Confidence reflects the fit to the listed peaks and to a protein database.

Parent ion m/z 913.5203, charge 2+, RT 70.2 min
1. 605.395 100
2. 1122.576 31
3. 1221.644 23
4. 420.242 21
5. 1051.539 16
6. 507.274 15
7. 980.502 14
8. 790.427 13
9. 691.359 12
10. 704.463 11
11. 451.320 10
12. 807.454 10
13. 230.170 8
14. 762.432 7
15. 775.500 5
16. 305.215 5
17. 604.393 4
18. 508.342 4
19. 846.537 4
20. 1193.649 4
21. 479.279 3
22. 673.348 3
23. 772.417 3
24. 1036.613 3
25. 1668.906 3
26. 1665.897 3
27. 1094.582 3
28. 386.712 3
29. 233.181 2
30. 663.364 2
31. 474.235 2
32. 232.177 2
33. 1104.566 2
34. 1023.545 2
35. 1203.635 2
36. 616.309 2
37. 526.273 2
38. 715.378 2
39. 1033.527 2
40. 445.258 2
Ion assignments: 305.215 cleaved tag | 420.242 b_1 | 451.320 y_1 | 474.235 internal PSVW(+3.99) | 479.279 a_2 | 507.274 b_2 | 508.342 y_2 | 605.395 y_3 | 616.309 internal PSVW(+3.99)AA | 663.364 a_4 | 673.348 b_4-H2O | 691.359 b_4 | 704.463 y_4 | 762.432 a_5 | 772.417 b_5-H2O | 775.500 y_5 | 790.427 b_5 | 846.537 y_6 | 980.502 b_6 | 1023.545 a_7 | 1033.527 b_7-H2O | 1036.613 y_7 | 1051.539 b_7 | 1094.582 a_8 | 1104.566 b_8-H2O | 1122.576 b_8 | 1193.649 a_9 | 1203.635 b_9-H2O | 1221.644 b_9
Potential peptides:
1) (+304.21)-DSPSVW(+3.99)AAVPGK(+304.21) - 90%
PTMs: a TMTpro tag on the N-terminus, oxidation to kynurenine on W6 and a TMTpro tag on K12
Molecular formula: C70[13C]14H134N16[15N]4O24
Calculated monoisotopic mass: 1825.0231 Da
Intensity explained: 89%
Bonds covered: 10 of 11
Taxon: Homo sapiens
Precursor neutral mass: 1825.026 Da

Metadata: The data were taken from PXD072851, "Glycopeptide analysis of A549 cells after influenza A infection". Experimental condition: organism: Homo sapiens; influenza A virus; strain: A549; material: cells; fraction: F14. Proteins were subjected to digestion with trypsin. MS2 fragmentation method: HCD.